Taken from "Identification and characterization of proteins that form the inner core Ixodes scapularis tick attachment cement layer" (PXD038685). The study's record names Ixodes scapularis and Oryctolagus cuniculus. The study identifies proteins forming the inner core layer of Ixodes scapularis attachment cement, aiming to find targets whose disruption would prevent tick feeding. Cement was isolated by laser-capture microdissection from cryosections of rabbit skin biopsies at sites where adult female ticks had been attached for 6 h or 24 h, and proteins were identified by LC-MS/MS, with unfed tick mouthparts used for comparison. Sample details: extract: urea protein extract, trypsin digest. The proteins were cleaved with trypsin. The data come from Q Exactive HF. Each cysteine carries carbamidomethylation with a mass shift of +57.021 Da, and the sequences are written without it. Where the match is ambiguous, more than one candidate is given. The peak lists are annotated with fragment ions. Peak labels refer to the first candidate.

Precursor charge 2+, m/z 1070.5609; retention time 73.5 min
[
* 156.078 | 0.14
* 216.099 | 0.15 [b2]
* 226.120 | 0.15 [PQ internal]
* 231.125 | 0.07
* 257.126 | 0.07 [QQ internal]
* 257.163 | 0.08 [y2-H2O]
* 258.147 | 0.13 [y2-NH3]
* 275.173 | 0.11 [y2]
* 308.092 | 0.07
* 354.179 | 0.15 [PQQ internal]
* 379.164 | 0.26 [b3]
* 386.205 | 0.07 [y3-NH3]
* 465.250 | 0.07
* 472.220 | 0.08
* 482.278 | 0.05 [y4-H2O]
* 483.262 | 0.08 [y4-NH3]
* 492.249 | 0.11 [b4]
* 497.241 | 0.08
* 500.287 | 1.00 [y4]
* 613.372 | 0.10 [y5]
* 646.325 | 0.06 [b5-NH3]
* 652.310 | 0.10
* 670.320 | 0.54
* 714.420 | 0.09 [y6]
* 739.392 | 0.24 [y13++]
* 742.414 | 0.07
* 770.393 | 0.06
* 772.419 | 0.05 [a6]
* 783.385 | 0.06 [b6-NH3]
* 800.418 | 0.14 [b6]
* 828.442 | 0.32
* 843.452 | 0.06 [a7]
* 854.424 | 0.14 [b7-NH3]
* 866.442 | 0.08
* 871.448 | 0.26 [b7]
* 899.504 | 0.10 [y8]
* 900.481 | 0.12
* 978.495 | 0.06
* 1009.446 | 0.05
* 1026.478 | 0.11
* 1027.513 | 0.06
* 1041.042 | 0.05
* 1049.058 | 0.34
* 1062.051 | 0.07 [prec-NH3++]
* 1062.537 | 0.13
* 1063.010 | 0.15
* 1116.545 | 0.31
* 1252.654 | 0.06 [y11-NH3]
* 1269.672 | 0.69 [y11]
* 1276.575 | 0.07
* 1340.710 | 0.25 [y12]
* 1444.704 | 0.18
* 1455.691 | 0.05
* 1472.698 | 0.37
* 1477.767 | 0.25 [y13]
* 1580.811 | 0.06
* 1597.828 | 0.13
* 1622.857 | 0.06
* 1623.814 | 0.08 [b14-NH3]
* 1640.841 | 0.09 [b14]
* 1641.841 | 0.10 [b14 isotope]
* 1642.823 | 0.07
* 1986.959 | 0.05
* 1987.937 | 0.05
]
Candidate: TNYLK(carb)HAPCLGQTLPQQK
Confidence: good, 90%
Mods: carbamylation on K5; Calculated monoisotopic mass: 2139.0895 Da; Precursor error: +8.3 ppm; Matched intensity: 56%; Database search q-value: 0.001; Taxon: Ixodes scapularis; Measured neutral mass: 2139.107 Da